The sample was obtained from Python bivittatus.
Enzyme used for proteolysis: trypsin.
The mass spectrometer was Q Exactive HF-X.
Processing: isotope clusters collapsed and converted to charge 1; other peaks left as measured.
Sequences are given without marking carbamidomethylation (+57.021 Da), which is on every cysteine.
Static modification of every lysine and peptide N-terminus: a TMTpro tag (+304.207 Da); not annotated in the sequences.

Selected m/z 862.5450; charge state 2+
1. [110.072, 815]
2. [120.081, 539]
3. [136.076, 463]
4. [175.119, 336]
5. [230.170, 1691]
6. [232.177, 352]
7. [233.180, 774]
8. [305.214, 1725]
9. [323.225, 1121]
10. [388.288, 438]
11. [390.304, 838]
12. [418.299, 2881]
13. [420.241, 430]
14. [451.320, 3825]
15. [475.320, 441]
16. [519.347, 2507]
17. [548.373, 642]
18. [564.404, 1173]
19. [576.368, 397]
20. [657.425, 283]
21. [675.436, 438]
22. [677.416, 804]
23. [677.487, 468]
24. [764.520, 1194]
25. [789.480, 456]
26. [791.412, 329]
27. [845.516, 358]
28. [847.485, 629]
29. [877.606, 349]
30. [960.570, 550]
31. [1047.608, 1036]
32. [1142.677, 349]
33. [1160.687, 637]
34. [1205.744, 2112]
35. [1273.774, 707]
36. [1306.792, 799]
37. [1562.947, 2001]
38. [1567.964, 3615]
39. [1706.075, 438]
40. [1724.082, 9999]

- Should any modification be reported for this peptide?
  No, none to report.

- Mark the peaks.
  305.214 = whole tag, 390.304 = a1, 418.299 = b1, 451.320 = y1, 519.347 = b2, 564.404 = y2, 677.487 = y3, 764.520 = y4, 847.485 = b6, 877.606 = y5, 960.570 = b7, 1047.608 = b8, 1142.677 = b9-H2O, 1160.687 = b9, 1205.744 = y9, 1273.774 = b10, 1306.792 = y10, 1724.082 = p

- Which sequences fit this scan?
  LTPSGSISLIK 0.99